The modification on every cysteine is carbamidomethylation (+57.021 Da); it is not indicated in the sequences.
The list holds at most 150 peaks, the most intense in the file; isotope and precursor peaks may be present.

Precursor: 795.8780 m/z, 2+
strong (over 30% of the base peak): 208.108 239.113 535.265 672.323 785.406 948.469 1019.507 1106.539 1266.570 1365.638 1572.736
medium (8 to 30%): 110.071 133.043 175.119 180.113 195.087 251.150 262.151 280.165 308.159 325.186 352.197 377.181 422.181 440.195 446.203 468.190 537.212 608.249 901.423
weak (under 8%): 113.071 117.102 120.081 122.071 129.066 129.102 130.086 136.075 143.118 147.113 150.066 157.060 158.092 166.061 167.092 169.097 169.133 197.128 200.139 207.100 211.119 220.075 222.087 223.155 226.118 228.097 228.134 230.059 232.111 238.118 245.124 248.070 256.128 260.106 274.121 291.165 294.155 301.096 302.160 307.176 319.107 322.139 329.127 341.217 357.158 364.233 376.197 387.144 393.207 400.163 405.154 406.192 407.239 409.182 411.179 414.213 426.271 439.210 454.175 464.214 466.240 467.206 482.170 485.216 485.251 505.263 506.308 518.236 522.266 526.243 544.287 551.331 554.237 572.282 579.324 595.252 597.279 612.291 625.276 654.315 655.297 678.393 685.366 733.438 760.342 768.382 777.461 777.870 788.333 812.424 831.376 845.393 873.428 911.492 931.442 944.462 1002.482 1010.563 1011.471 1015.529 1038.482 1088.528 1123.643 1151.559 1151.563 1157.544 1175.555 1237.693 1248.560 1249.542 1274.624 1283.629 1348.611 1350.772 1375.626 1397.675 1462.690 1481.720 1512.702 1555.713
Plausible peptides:
1. QPVCSAYLHLCSR: 99%
Modifications: only the fixed ones | Elemental formula: C67H107N21O20S2 | Share of listed intensity explained: 60% | Backbone bonds with an ion: 12 of 12 | Precursor neutral mass: 1589.741 Da
Identified fragments: 175.119 y1, 262.151 y2, 422.181 y3, 535.265 y4, 672.323 y5, 785.406 y6, 393.207 y6^2, 948.469 y7, 1019.507 y8, 1106.539 y9, 1266.570 y10, 1365.638 y11, 1462.690 y12, 226.118 b2, 325.186 b3, 485.216 b4, 158.092 y1-NH3, 245.124 y2-NH3, 405.154 y3-NH3, 518.236 y4-NH3, 654.315 y5-H2O, 655.297 y5-NH3, 768.382 y6-NH3, 931.442 y7-NH3, 1002.482 y8-NH3, 1088.528 y9-H2O, 1248.560 y10-H2O, 1249.542 y10-NH3, 1348.611 y11-NH3, 208.108 b2-H2O, 307.176 b3-H2O, 308.159 b3-NH3, 467.206 b4-H2O, 468.190 b4-NH3, 554.237 b5-H2O, 625.276 b6-H2O, 788.333 b7-H2O, 901.423 b8-H2O, 1038.482 b9-H2O, 1151.563 b10-H2O, 169.133 int PV-CO, 197.128 int PV, 220.075 int CS-CO, 223.155 int LH-CO, 230.059 int CS-H2O, 232.111 int VC-CO, 248.070 int CS, 251.150 int LH, 260.106 int VC, 274.121 int LC, 301.096 int CSA-H2O, 319.107 int CSA, 322.139 int SAY, 357.158 int PVC, 364.233 int LHL, 411.179 int HLC, 414.213 int YLH, 482.170 int CSAY, 485.251 int AYLH, 110.071 imm. H, 133.043 imm. C(cam), 136.075 imm. Y

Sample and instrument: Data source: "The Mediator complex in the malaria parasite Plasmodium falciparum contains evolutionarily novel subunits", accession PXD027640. Sample species: Plasmodium falciparum 3D7. Recorded for this sample: strain: 3D7; genotype: PfMed31 HA-tagged; treatment: bait: PfMed31-HA. Protease used: trypsin. The instrument in this experiment was Q Exactive.